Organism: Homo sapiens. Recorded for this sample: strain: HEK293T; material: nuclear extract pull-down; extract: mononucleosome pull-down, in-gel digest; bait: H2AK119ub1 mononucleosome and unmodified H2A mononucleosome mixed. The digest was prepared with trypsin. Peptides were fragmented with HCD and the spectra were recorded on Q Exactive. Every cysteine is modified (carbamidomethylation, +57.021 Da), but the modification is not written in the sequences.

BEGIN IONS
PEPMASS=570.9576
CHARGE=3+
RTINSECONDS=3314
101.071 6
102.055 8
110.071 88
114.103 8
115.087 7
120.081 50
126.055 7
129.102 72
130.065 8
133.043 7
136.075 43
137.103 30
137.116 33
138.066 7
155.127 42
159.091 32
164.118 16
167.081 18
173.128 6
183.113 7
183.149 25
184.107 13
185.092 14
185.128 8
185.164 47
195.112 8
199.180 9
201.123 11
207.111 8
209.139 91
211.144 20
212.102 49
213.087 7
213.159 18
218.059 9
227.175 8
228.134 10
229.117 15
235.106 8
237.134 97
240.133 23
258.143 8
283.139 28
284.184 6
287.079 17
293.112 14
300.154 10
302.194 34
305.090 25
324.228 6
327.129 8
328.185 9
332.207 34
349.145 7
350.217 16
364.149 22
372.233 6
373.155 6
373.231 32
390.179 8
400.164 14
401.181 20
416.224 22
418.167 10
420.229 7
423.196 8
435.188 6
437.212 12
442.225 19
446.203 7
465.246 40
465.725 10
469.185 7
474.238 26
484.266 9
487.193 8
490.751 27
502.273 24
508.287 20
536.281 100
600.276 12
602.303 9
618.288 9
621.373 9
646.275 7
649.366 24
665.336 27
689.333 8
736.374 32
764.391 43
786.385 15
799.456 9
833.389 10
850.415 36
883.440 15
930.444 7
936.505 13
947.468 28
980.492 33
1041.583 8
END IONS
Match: HVLDALDPNAYEAFK[Label:13C(6)15N(2)] (high)
PTMs: a heavy SILAC label on K15; Elemental formula: C72[13C]6H115N17[15N]2O24; Calculated mass: 1709.8504 Da; Precursor error: +0.3 ppm; Bond coverage: 13 of 14; Precursor neutral mass: 1709.851 Da
Peak labels:
155.127 y1+ +K[Label:13C(6)15N(2)]
302.194 y2+ +F
373.231 y3+ +A
502.273 y4+ +E
665.336 y5+ +Y
736.374 y6+ +A
850.415 y7+ +N
947.468 y8+ +P
474.238 y8++
237.134 b2+ +HV
350.217 b3+ +L
465.246 b4+ +D
536.281 b5+ +A
649.366 b6+ +L
764.391 b7+ +D
137.116 y1-H2O+
284.184 y2-H2O+
484.266 y4-H2O+
833.389 y7-NH3+
930.444 y8-NH3+
465.725 y8-NH3++
332.207 b3-H2O+
209.139 a2+
508.287 a5+
621.373 a6+
184.107 internal PN-CO
185.092 internal DP-CO
185.128 internal AL
185.164 internal VL-CO
201.123 internal LD-CO
207.111 internal AY-CO
212.102 internal PN
213.087 internal DP
213.159 internal VL
229.117 internal LD
235.106 internal AY
283.139 internal PNA
293.112 internal YE
300.154 internal LDA
327.129 internal DPN
328.185 internal VLD
364.149 internal AYE
435.188 internal AYEA
446.203 internal PNAY
102.055 immonium E
110.071 immonium H
120.081 immonium F
136.075 immonium Y